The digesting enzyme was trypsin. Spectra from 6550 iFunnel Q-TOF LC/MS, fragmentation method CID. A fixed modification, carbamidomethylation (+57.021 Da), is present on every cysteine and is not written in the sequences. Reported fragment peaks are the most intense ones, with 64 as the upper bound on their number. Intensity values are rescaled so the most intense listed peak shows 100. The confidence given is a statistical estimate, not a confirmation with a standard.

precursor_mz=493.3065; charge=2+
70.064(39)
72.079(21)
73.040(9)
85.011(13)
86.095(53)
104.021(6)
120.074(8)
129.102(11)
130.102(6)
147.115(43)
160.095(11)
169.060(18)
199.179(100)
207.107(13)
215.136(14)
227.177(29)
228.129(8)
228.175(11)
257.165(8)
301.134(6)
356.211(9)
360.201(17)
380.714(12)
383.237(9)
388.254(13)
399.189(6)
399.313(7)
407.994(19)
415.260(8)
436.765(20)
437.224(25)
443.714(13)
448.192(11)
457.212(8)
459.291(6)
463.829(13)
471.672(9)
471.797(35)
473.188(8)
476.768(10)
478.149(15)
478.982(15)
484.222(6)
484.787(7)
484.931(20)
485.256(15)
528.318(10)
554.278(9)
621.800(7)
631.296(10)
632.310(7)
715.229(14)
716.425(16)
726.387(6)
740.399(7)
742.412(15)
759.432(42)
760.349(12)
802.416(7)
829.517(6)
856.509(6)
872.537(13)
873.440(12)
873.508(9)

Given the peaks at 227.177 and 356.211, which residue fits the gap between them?
With a residue mass of 129.043, glutamate (E) matches the gap of 129.034.

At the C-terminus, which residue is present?
Lysine, written K.

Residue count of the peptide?
The peptide is 8 residues long.

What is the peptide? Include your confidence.
ILEK(carb)AIQK
Confidence: 90%
Other contenders: none in contention

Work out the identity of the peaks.
86.095 [Imm-L/I]; 129.102 [y1-H2O]; 147.115 [y1]; 199.179 [a2]; 227.177 [b2]; 356.211 [b3]; 388.254 [y3]; 436.765 [y7 2+]; 459.291 [y4]; 484.787 [prec-NH3 2+]; 742.412 [y6-NH3]; 759.432 [y6]; 872.537 [y7]

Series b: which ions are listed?
b2 and b3.

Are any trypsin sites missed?
Zero missed sites.

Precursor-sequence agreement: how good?
That is an error of +1.7 ppm, since the calculated m/z is 493.3057.

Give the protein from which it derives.
Aspartyl aminopeptidase (L484_002684, W9S8L4, Morus notabilis), residues 364 to 371.